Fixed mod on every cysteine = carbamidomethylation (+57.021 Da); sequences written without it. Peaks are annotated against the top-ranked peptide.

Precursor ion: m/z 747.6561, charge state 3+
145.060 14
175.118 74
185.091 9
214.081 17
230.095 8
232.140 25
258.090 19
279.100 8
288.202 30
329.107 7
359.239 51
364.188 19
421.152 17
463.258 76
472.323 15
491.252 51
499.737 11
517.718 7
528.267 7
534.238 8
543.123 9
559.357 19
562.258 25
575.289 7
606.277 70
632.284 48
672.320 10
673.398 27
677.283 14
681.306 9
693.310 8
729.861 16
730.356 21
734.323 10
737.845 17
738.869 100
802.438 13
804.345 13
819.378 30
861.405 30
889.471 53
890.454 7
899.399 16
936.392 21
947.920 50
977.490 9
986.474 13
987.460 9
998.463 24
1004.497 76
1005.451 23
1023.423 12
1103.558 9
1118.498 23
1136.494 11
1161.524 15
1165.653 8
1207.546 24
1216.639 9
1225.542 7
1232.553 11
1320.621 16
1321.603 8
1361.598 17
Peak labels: b2+ (145.060) | y1+ (175.118) | b3-H2O+ (214.081) | y2+ (232.140) | b4-H2O+ (329.107) | int. PCY (421.152) | y9++ (499.737) | int. PCYI (534.238) | y5+ (562.258) | y6+ (677.283) | y12++ (681.306) | y13++ (737.845) | y14++ (819.378) | y8+ (861.405) | y15++ (899.399) | y16++ (947.920) | y9+ (998.463) | y10+ (1161.524) | y11+ (1232.553) | y12+ (1361.598)
Potential peptides: {"GSSDPCYIEAYHLADTNDGR": 0.99}
PTMs: only the fixed ones | Formula: C93H137N27O36S | Calculated mass: 2239.9440 Da | Cleavages seen: 14 of 19 | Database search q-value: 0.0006 | Residues the ladder does not order: G1-S2, S3-D4, L13-A14, T16-D18

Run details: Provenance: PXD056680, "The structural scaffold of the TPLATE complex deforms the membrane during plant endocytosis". The material is from Arabidopsis thaliana. The proteins had been digested by trypsin.